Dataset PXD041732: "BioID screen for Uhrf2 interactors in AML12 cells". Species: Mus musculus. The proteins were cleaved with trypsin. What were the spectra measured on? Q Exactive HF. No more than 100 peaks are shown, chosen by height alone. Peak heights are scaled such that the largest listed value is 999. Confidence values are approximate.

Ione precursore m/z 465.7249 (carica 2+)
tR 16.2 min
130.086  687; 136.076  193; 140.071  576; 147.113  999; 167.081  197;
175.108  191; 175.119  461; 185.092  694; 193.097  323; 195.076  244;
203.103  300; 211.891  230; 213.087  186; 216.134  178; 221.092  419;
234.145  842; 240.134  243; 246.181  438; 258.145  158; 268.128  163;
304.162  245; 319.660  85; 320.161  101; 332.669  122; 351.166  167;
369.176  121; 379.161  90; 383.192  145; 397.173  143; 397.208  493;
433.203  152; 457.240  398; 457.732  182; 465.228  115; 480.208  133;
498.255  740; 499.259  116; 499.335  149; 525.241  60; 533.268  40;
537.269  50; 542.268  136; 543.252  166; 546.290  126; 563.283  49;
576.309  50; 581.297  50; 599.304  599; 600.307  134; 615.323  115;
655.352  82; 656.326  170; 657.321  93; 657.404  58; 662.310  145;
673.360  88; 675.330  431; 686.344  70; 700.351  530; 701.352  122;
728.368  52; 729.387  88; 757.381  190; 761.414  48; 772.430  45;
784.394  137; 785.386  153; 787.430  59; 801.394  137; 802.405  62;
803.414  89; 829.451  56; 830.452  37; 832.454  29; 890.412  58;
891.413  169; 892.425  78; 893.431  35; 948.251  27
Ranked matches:
1) ETTTTYSK | 99%
Modifications: none
Formula: C39H63N9O17
Calculated monoisotopic mass: 929.4342 Da
Mass error: +1.1 ppm
Cleavages seen: 7 of 7
Residues the ladder does not order: none
Ions assigned: y1-17 130.086; imm Y 136.076; y1 147.113; a2 203.103; b2-18 213.087; y2-18 216.134; y2 234.145; y3 397.208; y4 498.255; y4 isotope 499.259; y5-18 581.297; y5 599.304; y5 isotope 600.307; y6 700.351; y6 isotope 701.352; y7 801.394